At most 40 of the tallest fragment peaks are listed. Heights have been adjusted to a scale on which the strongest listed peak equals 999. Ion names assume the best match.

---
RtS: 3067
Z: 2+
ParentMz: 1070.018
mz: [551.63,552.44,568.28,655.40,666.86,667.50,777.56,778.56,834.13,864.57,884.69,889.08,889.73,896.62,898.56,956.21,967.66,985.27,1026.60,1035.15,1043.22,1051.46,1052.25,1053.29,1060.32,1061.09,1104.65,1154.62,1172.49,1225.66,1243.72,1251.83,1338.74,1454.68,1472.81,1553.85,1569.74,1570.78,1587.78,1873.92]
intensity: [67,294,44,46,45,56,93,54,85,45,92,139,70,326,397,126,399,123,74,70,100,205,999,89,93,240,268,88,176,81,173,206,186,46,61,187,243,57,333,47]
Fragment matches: y5 at 552.44 | b5-H2O at 568.28 | b6-H2O at 655.40 | y6 at 667.50 | y14++ or y7-H2O at 777.56 | y15++ at 834.13 | b16-H2O++ at 864.57 | y16-H2O++ at 889.73 | y8 at 896.62 | y16++ at 898.56 | y17++ at 956.21 | y9 at 967.66 | precursor-H2O++ at 1061.09 | y10 at 1104.65 | b10-H2O at 1154.62 | b10 at 1172.49 | b11-H2O at 1225.66 | b11 at 1243.72 | y11 at 1251.83 | y12 at 1338.74 | b13-H2O at 1454.68 | b13 at 1472.81 | y14 at 1553.85 | b14-H2O at 1569.74 | b14 at 1587.78 | b17 at 1873.92
Possible peptides:
#1 EVDELSQSFHATQDSAQLK[Label:13C(6)], confident, 99%
Chemical formula: C84[13C]6H141N25O35
Calculated monoisotopic mass: 2138.0223 Da
Intensity explained: 66%
Backbone bonds with an ion: 12 of 18
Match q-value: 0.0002

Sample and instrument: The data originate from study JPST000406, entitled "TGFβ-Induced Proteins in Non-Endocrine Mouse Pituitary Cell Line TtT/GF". The biological material was derived from Mus musculus. Sample details: strain: TtT/GF; material: cultured cells; silac mix: vehicle (light) and SB431542 TGFβ receptor I inhibitor (heavy); fraction: fraction 3. Proteins were digested with trypsin. The experiment used LTQ Orbitrap as its mass spectrometer. Fragments were measured at unit resolution, so match them within 0.5 m/z.